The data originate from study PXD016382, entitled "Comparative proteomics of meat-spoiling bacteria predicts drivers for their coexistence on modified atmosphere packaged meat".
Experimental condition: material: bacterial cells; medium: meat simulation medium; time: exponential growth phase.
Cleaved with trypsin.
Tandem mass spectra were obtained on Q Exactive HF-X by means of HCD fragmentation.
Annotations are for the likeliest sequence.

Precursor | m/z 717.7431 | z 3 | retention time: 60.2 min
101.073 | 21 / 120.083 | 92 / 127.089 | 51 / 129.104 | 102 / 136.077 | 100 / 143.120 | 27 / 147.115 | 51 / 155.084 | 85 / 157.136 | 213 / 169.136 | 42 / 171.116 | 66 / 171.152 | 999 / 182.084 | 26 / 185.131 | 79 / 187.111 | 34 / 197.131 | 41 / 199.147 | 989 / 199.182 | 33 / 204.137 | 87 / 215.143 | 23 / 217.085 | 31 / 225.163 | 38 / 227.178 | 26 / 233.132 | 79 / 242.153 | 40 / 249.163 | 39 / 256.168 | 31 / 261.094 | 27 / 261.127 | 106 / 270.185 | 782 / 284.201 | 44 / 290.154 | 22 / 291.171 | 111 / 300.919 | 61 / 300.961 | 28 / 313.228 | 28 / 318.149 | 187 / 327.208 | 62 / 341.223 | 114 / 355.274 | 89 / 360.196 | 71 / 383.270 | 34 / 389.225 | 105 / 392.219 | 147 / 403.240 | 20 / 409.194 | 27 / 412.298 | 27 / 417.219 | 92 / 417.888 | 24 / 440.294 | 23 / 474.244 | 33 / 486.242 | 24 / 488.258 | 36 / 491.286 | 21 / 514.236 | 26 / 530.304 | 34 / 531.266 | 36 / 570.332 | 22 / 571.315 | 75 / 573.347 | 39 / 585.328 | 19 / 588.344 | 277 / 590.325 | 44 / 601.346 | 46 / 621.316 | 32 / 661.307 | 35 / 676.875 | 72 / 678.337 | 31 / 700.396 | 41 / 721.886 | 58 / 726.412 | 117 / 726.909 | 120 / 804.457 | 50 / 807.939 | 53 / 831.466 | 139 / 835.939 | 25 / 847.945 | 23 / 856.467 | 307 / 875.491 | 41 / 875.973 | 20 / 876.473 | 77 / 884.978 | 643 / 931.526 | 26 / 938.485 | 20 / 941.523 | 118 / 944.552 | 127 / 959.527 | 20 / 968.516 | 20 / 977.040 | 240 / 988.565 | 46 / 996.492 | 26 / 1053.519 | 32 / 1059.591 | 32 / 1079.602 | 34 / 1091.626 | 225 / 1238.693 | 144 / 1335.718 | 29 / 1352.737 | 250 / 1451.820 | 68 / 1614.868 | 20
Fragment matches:
120.08: imm(F)
127.09: internal GP-CO
129.10: y1-H2O
136.08: imm(Y)
143.12: internal VA-CO
147.12: y1
155.08: internal GP
157.14: internal AI-CO
169.14: internal PV-CO
171.12: internal VA
171.15: a2
185.13: internal AI
187.11: y2-NH3
197.13: internal PV
199.15: b2
204.14: y2
233.13: internal PY-CO
242.15: internal AIG
261.13: internal PY
270.19: b3
284.20: internal VAI
291.17: y3
318.15: internal GPY
341.22: internal VAIG
355.27: a4
360.20: internal PYV
383.27: b4
392.22: y4
409.19: internal NFF
412.30: a5
417.22: internal GPYV
440.29: b5
474.24: internal PYVN
491.29: y5
570.33: y6-H2O
571.32: y6-NH3
588.34: y6
621.32: internal PYVNF
676.88: y12^2
726.41: y13^2
726.91: y13^2 iso1
807.94: y14^2
831.47: y8
847.95: y15-NH3^2
856.47: y15^2
875.97: y16-H2O^2
876.47: y16-NH3^2
884.98: y16^2
941.52: y17^2
944.55: y9
977.04: y18^2
1091.63: y10
1238.69: y11
1335.72: y12-NH3
1352.74: y12
1451.82: y13
1614.87: y14
Candidate sequences:
- VVAIGPYVNFFLDKPVTSGK (confidence 99%)
Mods: none; Elemental formula: C103H159N23O27; Theoretical neutral mass: 2150.1776 Da; Observed mass: 2150.207 Da; Residues whose order the peaks leave open: D13-K14